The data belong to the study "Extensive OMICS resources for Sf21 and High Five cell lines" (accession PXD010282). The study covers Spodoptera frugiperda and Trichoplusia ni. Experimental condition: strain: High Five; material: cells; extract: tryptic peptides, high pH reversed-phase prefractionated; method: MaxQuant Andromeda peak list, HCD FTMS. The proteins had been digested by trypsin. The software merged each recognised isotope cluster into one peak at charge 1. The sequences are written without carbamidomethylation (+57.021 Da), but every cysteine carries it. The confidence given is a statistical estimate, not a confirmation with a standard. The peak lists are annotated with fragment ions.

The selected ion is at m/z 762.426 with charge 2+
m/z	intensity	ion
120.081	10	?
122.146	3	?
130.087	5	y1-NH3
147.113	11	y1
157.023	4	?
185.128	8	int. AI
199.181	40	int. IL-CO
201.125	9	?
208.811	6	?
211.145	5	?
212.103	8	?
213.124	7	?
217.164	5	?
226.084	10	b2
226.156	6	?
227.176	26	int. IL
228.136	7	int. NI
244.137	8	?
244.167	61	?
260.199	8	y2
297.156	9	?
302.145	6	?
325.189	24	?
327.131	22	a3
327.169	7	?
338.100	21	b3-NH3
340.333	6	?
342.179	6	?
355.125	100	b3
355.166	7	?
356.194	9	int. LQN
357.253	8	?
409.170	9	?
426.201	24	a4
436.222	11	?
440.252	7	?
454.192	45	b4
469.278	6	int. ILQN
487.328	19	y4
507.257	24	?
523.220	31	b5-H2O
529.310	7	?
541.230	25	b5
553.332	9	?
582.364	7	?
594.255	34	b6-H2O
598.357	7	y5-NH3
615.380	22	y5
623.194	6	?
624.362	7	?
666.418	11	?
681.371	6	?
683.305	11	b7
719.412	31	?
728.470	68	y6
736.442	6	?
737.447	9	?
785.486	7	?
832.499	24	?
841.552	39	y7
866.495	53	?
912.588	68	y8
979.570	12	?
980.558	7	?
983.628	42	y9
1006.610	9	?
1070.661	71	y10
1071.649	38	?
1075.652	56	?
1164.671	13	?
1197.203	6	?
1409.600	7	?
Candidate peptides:
  (-17.03)-QNEVSAAILQNILK (0.99)
Calculated monoisotopic mass: 1522.8355 Da | Intensity explained: 57% | Cleavages seen: 11 of 13 | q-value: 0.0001 | Observed mass: 1522.837 Da